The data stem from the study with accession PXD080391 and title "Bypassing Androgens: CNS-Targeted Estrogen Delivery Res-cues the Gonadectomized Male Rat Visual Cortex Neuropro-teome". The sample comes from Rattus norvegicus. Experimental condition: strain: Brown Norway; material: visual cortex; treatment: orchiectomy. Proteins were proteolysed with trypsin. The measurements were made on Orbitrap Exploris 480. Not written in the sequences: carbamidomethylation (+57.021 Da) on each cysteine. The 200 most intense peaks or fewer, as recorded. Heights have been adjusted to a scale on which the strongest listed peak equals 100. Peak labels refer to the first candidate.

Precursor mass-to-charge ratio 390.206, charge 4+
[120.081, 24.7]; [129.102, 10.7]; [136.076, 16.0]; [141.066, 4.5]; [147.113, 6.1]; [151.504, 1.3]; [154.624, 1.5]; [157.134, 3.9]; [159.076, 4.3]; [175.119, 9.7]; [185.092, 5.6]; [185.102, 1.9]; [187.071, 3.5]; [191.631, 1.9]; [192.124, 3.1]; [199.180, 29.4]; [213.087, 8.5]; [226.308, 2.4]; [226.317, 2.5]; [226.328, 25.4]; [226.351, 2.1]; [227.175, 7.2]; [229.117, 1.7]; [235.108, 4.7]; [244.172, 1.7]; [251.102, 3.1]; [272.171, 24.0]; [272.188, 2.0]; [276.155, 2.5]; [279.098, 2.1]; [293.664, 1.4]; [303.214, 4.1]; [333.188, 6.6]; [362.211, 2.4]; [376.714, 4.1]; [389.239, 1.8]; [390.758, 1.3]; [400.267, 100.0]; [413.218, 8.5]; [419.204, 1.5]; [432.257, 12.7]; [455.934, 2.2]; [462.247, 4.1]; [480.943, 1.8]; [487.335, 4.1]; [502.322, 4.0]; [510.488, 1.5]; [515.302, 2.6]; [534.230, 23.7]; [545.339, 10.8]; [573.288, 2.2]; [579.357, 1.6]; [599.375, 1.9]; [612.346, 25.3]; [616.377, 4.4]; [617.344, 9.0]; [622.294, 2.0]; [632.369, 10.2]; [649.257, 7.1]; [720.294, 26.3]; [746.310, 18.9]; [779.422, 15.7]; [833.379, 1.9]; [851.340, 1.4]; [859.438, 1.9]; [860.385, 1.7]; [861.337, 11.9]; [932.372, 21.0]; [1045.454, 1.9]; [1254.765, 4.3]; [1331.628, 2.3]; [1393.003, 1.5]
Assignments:
400.267 → y3
199.180 → a2
612.346 → y5
120.081 → imm. F
534.230 → int(DFRD)
129.102 → y1-18
227.175 → b2
147.113 → y1
303.214 → y2
192.124 → y3-17^2+
1331.628 → y11
573.288 → y9^2+
622.294 → y10-17^2+
419.204 → int(DFR)
Top candidate: LIADFRDDPDPRK, probability 99%
Bond coverage: 6 of 12
Protein's organism: Rattus norvegicus